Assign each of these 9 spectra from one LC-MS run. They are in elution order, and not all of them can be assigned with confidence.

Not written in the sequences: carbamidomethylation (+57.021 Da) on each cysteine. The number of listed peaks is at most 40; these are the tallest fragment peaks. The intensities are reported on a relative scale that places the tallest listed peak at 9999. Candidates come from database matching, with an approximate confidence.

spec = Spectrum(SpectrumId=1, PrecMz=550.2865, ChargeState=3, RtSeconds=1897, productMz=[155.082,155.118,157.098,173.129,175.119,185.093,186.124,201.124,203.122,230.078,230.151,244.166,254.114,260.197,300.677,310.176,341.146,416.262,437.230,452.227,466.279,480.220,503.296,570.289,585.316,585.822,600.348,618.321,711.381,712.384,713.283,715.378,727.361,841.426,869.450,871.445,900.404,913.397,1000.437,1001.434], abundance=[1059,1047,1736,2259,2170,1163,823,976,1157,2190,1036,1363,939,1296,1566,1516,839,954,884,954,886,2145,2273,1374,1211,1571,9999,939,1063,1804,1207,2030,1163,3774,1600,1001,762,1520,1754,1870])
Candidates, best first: no reliable match

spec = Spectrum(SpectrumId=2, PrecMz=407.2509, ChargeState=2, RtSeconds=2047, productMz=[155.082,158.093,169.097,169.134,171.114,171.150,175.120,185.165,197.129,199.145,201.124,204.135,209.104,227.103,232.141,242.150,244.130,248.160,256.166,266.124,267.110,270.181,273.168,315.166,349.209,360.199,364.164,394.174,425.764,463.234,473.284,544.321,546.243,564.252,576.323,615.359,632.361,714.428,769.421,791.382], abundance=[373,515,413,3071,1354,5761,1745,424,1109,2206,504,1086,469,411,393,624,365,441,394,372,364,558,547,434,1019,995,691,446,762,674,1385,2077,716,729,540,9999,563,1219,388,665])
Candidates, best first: {"VVAALQGR": "98%"}
Intensity explained: 62%
Assigned peaks: {"158.093": "y1-NH3", "171.114": "VA internal", "171.150": "a2", "175.120": "y1", "199.145": "b2", "232.141": "y2", "242.150": "LQ internal", "256.166": "AAL internal", "270.181": "b3", "360.199": "y3", "473.284": "y4", "544.321": "y5", "615.359": "y6", "714.428": "y7"}

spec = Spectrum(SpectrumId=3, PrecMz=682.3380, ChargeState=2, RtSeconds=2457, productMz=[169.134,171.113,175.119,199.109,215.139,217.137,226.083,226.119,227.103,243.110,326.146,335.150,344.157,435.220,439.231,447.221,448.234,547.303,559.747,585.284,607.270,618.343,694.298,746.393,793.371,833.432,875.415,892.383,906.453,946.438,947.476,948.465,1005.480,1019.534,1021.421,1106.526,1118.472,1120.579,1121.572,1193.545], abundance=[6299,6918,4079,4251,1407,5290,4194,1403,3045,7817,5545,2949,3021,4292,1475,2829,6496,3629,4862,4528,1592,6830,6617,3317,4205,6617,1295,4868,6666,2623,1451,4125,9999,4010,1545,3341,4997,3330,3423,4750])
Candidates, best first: {"DQTILVSGDSGSGK": "98%"}
Intensity explained: 21%
Assigned peaks: {"226.083": "b2-H2O", "435.220": "y5", "607.270": "y7", "694.298": "y8", "793.371": "y9", "906.453": "y10", "1019.534": "y11", "1120.579": "y12"}

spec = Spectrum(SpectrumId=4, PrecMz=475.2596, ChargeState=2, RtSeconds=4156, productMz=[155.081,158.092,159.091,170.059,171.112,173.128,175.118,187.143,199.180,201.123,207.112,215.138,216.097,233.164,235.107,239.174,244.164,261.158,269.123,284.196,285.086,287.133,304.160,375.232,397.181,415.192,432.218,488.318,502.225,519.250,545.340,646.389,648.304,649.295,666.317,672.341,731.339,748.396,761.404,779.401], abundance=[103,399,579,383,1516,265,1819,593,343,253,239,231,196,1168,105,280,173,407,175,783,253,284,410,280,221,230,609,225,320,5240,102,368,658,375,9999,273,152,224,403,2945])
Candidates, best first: {"GLIFSQER": "95%"}
Intensity explained: 82%
Assigned peaks: {"158.092": "y1-NH3", "171.112": "b2", "175.118": "y1", "207.112": "FS-CO internal", "216.097": "SQ internal", "233.164": "IF-CO internal", "235.107": "FS internal", "261.158": "IF internal", "284.196": "b3", "287.133": "y2-NH3", "304.160": "y2", "415.192": "y3-NH3", "432.218": "y3", "502.225": "y4-NH3", "519.250": "y4", "648.304": "y5-H2O", "649.295": "y5-NH3", "666.317": "y5", "779.401": "y6"}

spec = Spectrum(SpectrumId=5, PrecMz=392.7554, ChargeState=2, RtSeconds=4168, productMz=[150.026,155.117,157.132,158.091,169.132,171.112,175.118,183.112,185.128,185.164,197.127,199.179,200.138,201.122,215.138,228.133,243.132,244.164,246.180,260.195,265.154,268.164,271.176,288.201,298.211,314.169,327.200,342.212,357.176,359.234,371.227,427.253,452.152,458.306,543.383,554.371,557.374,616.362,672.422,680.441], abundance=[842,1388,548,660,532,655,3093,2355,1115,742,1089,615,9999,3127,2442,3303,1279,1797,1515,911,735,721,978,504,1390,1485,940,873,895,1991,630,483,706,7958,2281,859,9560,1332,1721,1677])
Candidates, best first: {"NLVVALR": "75%"}
Assigned peaks: {"157.132": "AL-CO internal", "158.091": "y1-NH3", "171.112": "VA internal", "175.118": "y1", "185.128": "AL internal", "200.138": "a2", "228.133": "b2", "271.176": "y2-NH3", "288.201": "y2", "327.200": "b3", "342.212": "y3-NH3", "458.306": "y4", "557.374": "y5"}

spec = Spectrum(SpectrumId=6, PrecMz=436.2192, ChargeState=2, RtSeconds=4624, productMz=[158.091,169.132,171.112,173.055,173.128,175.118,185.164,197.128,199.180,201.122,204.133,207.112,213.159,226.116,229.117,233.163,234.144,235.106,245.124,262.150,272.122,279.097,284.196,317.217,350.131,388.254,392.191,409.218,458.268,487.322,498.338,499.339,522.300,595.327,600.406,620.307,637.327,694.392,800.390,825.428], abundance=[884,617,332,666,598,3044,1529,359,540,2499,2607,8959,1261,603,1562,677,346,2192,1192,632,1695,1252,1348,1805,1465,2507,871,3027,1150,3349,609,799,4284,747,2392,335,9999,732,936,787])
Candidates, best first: {"AYDIFSR": "95%"}
Intensity explained: 60%
Assigned peaks: {"158.091": "y1-NH3", "175.118": "y1", "201.122": "DI-CO internal", "207.112": "a2", "229.117": "DI internal", "235.106": "b2", "245.124": "y2-NH3", "262.150": "y2", "279.097": "YD internal", "350.131": "b3", "392.191": "y3-NH3", "409.218": "y3", "522.300": "y4", "637.327": "y5", "800.390": "y6"}

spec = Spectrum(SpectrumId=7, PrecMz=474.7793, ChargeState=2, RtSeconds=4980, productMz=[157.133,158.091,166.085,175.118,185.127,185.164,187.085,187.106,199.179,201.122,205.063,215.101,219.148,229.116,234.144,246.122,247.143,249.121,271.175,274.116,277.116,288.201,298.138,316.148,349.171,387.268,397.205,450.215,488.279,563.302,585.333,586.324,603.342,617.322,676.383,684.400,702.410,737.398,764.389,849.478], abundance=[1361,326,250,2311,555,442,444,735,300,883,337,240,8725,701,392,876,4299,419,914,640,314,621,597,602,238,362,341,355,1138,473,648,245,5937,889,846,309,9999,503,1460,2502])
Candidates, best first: {"VFVESVLR": "95%"}
Intensity explained: 76%
Assigned peaks: {"158.091": "y1-NH3", "175.118": "y1", "187.106": "SV internal", "201.122": "VE-CO internal", "219.148": "a2", "229.116": "VE internal", "247.143": "b2", "271.175": "y2-NH3", "288.201": "y2", "298.138": "VES-H2O internal", "316.148": "VES internal", "387.268": "y3", "585.333": "y5-H2O", "603.342": "y5", "684.400": "y6-H2O", "702.410": "y6", "849.478": "y7"}

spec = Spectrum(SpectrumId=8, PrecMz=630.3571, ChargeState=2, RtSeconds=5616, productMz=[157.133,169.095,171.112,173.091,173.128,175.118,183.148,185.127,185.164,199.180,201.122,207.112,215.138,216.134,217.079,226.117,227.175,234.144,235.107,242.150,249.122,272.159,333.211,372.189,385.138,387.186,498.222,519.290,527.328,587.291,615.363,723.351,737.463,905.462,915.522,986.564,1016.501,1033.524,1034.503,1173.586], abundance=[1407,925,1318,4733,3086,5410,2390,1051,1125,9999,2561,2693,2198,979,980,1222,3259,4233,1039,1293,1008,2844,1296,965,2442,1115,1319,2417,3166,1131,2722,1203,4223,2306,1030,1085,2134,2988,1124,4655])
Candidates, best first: not identified

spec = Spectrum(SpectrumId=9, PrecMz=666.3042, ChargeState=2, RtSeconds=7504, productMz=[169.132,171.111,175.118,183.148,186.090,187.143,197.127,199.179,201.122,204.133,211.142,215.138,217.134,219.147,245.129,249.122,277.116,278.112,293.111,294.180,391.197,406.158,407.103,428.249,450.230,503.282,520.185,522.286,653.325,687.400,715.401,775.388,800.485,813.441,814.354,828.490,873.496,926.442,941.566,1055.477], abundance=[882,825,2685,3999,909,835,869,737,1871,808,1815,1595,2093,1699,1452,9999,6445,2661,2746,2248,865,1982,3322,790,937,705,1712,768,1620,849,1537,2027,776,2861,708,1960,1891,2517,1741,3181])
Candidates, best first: {"FEELCMDLFK": "80%"}
Assigned peaks: {"249.122": "a2", "277.116": "b2", "294.180": "y2", "406.158": "b3", "407.103": "CMD internal", "520.185": "LCMD internal", "522.286": "y4", "653.325": "y5", "926.442": "y7", "1055.477": "y8"}

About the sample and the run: Peptides were generated by digestion with trypsin. Spectra from Q Exactive, fragmentation method HCD.